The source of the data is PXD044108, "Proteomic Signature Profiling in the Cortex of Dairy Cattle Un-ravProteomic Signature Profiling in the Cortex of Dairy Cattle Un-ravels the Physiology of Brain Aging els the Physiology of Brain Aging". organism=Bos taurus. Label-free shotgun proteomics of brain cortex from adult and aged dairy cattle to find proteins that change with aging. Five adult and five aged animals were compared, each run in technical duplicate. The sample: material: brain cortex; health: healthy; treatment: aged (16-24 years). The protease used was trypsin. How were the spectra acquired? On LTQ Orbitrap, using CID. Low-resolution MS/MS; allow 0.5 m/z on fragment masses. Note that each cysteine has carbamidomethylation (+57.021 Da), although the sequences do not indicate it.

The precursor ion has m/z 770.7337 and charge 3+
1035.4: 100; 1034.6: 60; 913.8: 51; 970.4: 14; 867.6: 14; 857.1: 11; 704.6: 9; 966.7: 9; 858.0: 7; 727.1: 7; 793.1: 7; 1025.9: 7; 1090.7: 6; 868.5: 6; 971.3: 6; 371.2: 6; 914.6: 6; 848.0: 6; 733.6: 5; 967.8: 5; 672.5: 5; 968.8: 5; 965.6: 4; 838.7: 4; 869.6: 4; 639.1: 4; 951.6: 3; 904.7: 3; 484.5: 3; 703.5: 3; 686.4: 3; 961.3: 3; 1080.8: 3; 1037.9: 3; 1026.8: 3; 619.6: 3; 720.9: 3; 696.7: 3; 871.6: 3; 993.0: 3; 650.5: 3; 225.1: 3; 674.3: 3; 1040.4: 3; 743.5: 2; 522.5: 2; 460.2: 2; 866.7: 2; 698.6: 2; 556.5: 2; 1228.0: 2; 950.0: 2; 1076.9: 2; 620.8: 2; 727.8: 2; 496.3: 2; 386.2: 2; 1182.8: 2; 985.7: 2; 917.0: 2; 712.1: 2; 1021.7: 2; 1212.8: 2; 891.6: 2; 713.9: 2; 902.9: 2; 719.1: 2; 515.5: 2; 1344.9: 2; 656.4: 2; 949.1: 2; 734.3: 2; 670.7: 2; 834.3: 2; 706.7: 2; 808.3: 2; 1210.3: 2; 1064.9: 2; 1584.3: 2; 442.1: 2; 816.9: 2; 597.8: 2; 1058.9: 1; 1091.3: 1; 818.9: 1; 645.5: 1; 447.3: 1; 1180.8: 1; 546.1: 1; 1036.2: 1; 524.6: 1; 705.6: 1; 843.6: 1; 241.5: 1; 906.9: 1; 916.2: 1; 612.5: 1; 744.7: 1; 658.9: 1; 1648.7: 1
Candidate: IQEIIEQLDITTSEYEKEK as its M+1 isotope
Est. probability: 60%
Other possibilities: IQEIIEQ(+0.98)LDITTSEYEKEK, 15%; anything else, 25%
Deamidation and a 13C precursor both add about 1 Da.
Peak assignments under the best match: y(14)++ = 857.1; y(15)++ = 913.8; y(16)++ = 970.4; y(17)++ = 1034.6; b(3)+ = 371.2; y(3)-H2O+ = 386.2; b(2)-NH3+ = 225.1